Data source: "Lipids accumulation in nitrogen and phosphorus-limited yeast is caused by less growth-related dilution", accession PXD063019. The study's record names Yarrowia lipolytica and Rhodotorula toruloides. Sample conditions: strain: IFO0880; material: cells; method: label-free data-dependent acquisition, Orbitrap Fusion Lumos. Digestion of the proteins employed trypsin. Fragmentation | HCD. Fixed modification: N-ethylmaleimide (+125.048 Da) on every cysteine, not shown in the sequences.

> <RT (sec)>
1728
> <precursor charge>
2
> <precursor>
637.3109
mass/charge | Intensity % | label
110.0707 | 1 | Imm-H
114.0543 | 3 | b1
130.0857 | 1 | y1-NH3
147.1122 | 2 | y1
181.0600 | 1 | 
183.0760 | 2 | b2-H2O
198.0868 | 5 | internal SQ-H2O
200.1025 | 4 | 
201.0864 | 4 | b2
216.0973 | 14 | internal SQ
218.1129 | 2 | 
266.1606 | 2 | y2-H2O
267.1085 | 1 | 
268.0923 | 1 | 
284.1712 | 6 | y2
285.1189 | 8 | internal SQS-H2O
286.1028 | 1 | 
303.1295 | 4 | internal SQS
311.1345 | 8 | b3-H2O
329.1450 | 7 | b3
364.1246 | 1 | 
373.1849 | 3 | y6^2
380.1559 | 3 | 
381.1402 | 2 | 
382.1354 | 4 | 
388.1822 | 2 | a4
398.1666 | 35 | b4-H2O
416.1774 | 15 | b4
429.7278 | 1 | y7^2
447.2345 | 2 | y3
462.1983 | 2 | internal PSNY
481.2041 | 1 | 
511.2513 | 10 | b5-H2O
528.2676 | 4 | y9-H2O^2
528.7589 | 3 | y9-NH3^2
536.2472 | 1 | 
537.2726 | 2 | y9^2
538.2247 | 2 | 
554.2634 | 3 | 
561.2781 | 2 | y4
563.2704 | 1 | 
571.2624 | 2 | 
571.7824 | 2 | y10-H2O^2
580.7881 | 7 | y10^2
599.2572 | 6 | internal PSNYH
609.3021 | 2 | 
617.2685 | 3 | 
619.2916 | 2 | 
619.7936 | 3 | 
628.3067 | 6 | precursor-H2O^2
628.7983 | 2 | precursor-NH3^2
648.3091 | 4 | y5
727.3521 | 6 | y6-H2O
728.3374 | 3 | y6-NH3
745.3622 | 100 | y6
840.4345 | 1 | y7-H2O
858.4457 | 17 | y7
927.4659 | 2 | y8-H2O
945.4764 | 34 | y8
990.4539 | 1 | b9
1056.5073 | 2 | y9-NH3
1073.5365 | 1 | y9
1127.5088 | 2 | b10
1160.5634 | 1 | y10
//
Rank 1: [Acetyl]-ASQSLPSNYHK (99%)
PTMs: acetylation on the N-terminus
Mass error: -2.1 ppm
Share of listed intensity explained: 89%
Bond coverage: 10 of 10
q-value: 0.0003
Species: Rhodotorula toruloides
Precursor neutral mass: 1272.607 Da